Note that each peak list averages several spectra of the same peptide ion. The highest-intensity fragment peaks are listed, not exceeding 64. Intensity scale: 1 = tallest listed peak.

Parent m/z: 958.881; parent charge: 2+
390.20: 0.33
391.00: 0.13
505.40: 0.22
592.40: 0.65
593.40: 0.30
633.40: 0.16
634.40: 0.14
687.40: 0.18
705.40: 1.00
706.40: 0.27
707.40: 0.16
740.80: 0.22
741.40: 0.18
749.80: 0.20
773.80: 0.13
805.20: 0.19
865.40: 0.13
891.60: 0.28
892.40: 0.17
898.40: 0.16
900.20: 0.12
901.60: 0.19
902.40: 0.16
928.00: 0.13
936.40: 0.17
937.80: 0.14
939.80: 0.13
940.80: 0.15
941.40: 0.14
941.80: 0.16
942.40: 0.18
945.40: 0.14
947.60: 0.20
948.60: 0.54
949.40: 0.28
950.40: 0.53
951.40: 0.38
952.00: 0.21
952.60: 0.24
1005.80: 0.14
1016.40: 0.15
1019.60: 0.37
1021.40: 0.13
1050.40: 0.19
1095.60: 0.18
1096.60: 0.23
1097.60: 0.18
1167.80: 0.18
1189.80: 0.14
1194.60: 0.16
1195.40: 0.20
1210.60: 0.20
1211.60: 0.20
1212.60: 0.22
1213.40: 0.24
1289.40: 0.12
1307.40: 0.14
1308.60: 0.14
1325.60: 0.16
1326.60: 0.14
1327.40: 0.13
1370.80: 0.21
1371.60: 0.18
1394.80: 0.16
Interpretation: DGMDQC(+57.02)DFGWLSDGSAR
P(correct): 0.99
Modified residues: carbamidomethylation on C6
Matched intensity: 43%
Cleavages seen: 10 of 16
Residues whose order the peaks leave open: G2-Q5, G14-R17
Marked peaks:
390.20: 0.33 y4
391.00: 0.13 ?
505.40: 0.22 y5
592.40: 0.65 y6
593.40: 0.30 y6 13C
633.40: 0.16 ?
634.40: 0.14 ?
687.40: 0.18 y7-H2O
705.40: 1.00 y7
706.40: 0.27 y7 13C
707.40: 0.16 ?
740.80: 0.22 ?
741.40: 0.18 ?
749.80: 0.20 ?
773.80: 0.13 ?
805.20: 0.19 b7-NH3
865.40: 0.13 ?
891.60: 0.28 y8
892.40: 0.17 y8 13C
898.40: 0.16 ?
900.20: 0.12 ?
901.60: 0.19 y16(2+)
902.40: 0.16 ?
928.00: 0.13 ?
936.40: 0.17 ?
937.80: 0.14 ?
939.80: 0.13 ?
940.80: 0.15 ?
941.40: 0.14 ?
941.80: 0.16 ?
942.40: 0.18 ?
945.40: 0.14 ?
947.60: 0.20 ?
948.60: 0.54 y9
949.40: 0.28 y9 13C
950.40: 0.53 ?
951.40: 0.38 ?
952.00: 0.21 ?
952.60: 0.24 ?
1005.80: 0.14 ?
1016.40: 0.15 ?
1019.60: 0.37 ?
1021.40: 0.13 ?
1050.40: 0.19 ?
1095.60: 0.18 y10
1096.60: 0.23 ?
1097.60: 0.18 ?
1167.80: 0.18 ?
1189.80: 0.14 ?
1194.60: 0.16 b10-H2O
1195.40: 0.20 ?
1210.60: 0.20 y11
1211.60: 0.20 ?
1212.60: 0.22 b10
1213.40: 0.24 ?
1289.40: 0.12 ?
1307.40: 0.14 ?
1308.60: 0.14 b11-NH3
1325.60: 0.16 b11
1326.60: 0.14 b11 13C
1327.40: 0.13 ?
1370.80: 0.21 y12
1371.60: 0.18 ?
1394.80: 0.16 ?

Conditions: The biological source of the sample is Danio rerio. The fragments were produced by CID. MS2 resolution: low (0.5 m/z tolerance).